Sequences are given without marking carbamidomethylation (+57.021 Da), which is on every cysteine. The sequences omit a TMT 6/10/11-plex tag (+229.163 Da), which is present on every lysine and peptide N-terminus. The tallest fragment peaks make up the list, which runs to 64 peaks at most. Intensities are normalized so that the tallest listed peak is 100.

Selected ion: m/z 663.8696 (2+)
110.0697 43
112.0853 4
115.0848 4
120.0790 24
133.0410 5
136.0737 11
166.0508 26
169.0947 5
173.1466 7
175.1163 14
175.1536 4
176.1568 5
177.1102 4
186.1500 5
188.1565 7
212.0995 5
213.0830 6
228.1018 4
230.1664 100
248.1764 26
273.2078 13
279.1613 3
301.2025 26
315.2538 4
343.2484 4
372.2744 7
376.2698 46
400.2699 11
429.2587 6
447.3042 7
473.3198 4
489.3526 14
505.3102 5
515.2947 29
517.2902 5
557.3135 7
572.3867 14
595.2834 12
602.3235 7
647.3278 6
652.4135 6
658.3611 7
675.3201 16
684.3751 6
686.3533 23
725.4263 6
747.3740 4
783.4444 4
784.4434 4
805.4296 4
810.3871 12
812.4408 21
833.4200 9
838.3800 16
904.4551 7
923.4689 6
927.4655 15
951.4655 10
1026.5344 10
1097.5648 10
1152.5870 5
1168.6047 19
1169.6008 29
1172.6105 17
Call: AVDCYLK - firm, 99%
Elemental formula: C54[13C]8H101N11[15N]2O16S
Explained intensity: 47%
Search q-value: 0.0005
Observed mass: 1325.725 Da
Stretches of unproven order: none
Assigned peaks: 133.04 imm. C(cam), 136.07 imm. Y, 230.17 tag ion, 273.21 a1, 301.20 b1, 372.27 a2, 376.27 y1, 400.27 b2, 489.35 y2, 515.29 b3, 647.33 a4, 652.41 y3, 675.32 b4, 810.39 a5, 812.44 y4, 838.38 b5, 923.47 a6, 927.47 y5, 951.47 b6, 1026.53 y6

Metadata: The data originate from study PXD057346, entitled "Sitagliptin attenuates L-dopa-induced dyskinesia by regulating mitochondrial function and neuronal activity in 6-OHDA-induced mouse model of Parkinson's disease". The sample was taken from Mus musculus. The sample: run type: fraction series; material: striatum; mixed conditions: vehicle + L-dopa and sitagliptin + L-dopa; fraction: fraction 01. The digesting enzyme was trypsin. Tandem mass spectra were obtained on Orbitrap Exploris 240 by means of HCD fragmentation.